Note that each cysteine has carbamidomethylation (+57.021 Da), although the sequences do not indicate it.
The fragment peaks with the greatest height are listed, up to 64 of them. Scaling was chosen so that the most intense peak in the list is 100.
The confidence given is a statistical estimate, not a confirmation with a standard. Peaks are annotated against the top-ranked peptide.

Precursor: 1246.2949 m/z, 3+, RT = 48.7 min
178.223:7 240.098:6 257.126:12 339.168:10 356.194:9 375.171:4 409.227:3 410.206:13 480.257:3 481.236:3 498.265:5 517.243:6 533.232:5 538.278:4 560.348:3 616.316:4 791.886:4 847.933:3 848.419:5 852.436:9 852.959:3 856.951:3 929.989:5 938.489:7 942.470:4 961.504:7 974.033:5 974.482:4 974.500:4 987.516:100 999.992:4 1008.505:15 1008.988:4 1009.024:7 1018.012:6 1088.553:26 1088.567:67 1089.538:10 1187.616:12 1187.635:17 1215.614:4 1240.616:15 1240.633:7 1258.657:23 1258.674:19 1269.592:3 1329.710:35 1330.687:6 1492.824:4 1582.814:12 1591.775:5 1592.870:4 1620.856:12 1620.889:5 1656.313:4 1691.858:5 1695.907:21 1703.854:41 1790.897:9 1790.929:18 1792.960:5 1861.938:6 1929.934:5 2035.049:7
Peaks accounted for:
* 240.098 = b2-NH3
* 257.126 = b2
* 339.168 = b3-NH3
* 356.194 = b3
* 375.171 = int. PNY
* 409.227 = b4-H2O
* 410.206 = b4-NH3
* 480.257 = b5-H2O
* 481.236 = b5-NH3
* 498.265 = b5
* 517.243 = int. PNYAA
* 560.348 = y5
* 791.886 = b16-NH3^2+
* 847.933 = b17-H2O^2+
* 848.419 = b17-NH3^2+
* 852.436 = y16^2+
* 856.951 = b17^2+
* 938.489 = b18^2+
* 961.504 = b11-H2O
* 987.516 = y9
* 1008.505 = b20-H2O^2+
* 1008.988 = b20-NH3^2+
* 1088.553 = y10
* 1187.635 = y11
* 1240.616 = precursor-NH3^3+
* 1240.633 = y12-H2O
* 1258.657 = y12
* 1329.710 = y13
* 1582.814 = y30-H2O^2+
* 1591.775 = y30^2+
* 1703.854 = y16
* 1790.897 = y17
* 1861.938 = y18
* 1929.934 = b19-NH3
Plausible peptides:
  QQVAAGPGAAQNHLQQLYASPNYAAVTPSENSINVK, probability 90%
Modified residues: none; Intensity explained: 62%; Bonds covered: 14 of 35; Protein: LIM and SH3 domain protein Lasp (Lasp, Q8I7C3); Protein's organism: Drosophila melanogaster; Observed mass: 3735.863 Da; Order not shown by the fragments: P7-L17, P21-Y23, P28-N31, S32-K36

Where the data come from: The sample under study is from Drosophila melanogaster. Experimental condition: strain: S2 cells; material: nuclear extract; extract: immunoprecipitation eluate. Proteins were digested with trypsin. The data come from Orbitrap Fusion Lumos.